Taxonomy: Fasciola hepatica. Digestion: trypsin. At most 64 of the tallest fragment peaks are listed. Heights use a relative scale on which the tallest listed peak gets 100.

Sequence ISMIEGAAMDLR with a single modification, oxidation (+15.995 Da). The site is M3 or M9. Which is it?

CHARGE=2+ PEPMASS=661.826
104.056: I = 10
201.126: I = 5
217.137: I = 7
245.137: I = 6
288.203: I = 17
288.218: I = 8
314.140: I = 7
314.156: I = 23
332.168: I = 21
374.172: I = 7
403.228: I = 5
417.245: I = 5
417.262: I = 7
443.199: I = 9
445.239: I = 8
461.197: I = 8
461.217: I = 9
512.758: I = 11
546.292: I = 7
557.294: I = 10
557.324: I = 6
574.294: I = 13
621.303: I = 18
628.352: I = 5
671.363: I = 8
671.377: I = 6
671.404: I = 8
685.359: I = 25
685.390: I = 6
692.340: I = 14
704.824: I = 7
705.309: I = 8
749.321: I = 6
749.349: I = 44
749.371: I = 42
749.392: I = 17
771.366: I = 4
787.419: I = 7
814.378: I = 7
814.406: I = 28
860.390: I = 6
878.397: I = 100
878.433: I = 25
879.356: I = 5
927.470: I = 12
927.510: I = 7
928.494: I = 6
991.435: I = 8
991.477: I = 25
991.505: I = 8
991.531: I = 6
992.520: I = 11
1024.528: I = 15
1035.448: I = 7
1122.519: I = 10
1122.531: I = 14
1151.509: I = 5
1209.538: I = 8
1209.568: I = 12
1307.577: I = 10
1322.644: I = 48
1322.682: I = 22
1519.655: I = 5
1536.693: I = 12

y7+ at 749.371, y8+ at 878.397 and y9+ at 991.477: consistent with M9, not with M3. The site of modification is M9; the peptide is ISMIEGAAM(+15.99)DLR.

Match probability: 0.99
Annotation: 288.203 [y2+], 403.228 [y3+], 621.303 [y5+], 692.340 [y6+], 749.371 [y7+], 878.397 [y8+], 991.477 [y9+], 1122.531 [y10+], 1209.568 [y11+], 201.126 [b2+], 332.168 [b3+], 574.294 [b5+], 1035.448 [b10+], 685.359 [y7-CH4SO+], 814.406 [y8-CH4SO+], 860.390 [y8-H2O+], 314.156 [b3-H2O+], 546.292 [a5+], 1322.644 [precursor+], 374.172 [internal MIE]